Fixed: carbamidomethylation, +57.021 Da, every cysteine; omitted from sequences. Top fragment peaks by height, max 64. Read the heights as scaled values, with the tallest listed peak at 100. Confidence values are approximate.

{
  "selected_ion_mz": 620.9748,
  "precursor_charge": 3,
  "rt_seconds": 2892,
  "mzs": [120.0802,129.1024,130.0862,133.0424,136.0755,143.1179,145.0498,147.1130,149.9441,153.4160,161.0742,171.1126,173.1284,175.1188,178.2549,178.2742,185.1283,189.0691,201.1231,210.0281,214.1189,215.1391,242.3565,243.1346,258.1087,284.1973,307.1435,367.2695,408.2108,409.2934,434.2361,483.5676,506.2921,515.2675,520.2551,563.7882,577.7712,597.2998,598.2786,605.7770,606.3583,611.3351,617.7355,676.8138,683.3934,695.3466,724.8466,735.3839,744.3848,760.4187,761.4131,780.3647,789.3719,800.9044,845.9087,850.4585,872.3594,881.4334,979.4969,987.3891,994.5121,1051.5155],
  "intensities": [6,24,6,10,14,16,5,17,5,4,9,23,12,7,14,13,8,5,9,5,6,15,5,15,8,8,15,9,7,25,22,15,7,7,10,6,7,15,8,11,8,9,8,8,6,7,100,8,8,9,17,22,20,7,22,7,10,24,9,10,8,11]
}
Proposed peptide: VAIEPGVPREVDEYCK - 0.90
Mods: only the fixed ones | Chemical formula: C81H129N21O27S | Monoisotopic mass: 1859.9087 Da | Error: -3.3 ppm | Explained intensity: 45% | Bonds covered: 7 of 15 | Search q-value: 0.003 | Source protein: Sorbitol dehydrogenase (Sord, Q64442) | Location: 92-107 | Species: Mus musculus | Precursor neutral mass: 1859.903 Da | Residues whose order the peaks leave open: P5-V7, P8-Y14
Fragment ions:
m/z 724.8466: y12^2
m/z 129.1024: y1-H2O
m/z 881.4334: y15^2
m/z 171.1126: b2
m/z 845.9087: y14^2
m/z 780.3647: y13-H2O^2
m/z 789.3719: y13^2
m/z 147.1130: y1
m/z 143.1179: a2
m/z 597.2998: int. PREVD
m/z 307.1435: y2
m/z 136.0755: imm(Y)
m/z 133.0424: imm(C(cam))
m/z 598.2786: y9^2
m/z 284.1973: b3
m/z 130.0862: y1-NH3

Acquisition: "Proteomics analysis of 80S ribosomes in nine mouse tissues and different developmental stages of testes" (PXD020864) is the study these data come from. Sample organism: Mus musculus. Experimental condition: material: kidney; time: adult; extract: 80S ribosome (monosome) proteins. The digest was prepared with trypsin. The mass spectrometer used was Orbitrap Fusion Lumos, with HCD as the fragmentation method.